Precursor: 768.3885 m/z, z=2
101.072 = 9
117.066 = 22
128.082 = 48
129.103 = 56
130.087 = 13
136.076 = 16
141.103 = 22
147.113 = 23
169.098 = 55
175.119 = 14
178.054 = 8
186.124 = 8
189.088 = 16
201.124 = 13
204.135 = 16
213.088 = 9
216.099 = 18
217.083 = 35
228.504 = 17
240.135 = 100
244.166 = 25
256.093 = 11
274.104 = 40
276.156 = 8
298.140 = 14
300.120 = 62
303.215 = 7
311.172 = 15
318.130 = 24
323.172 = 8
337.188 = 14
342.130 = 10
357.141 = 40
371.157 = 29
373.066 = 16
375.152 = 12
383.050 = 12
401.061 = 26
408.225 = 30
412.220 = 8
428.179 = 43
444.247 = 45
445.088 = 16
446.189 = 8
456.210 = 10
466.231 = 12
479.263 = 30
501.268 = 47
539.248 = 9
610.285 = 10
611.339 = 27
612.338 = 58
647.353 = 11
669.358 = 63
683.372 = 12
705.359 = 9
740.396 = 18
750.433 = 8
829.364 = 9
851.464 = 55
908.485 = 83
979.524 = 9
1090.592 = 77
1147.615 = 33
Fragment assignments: 147.113 -> y1 +K, 501.268 -> y4 +PAE(+57.02), 669.358 -> y6 +PA, 740.396 -> y7 +A, 908.485 -> y9 +PA, 979.524 -> y10 +A, 1147.615 -> y12 +PA, 217.083 -> b2 +SE, 318.130 -> b3 +T, 129.103 -> y1-H2O, 130.087 -> y1-NH3, 300.120 -> b3-H2O, 371.157 -> b4-H2O, 539.248 -> b6-H2O, 610.285 -> b7-H2O, 189.088 -> a2, 240.135 -> internal APA, 311.172 -> internal APAA, 337.188 -> internal PAAP, 408.225 -> internal PAAPA, 479.263 -> internal PAAPAA
First choice: SETAPAAPAAPAPAE(+57.02)K
Confidence: 25%
Competing matches: (+57.02)-SETAPAAPAAPAPAEK 20%; SE(+57.02)TAPAAPAAPAPAEK 15%
Observed mass: 1534.762 Da

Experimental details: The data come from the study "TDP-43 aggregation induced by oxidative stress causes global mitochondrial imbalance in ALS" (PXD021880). Material from Mus musculus was analysed. Protein digestion was performed with trypsin. MS used: Q Exactive HF. The peak lists were processed by MaxQuant, which moves fragments of known charge to their 1+ m/z.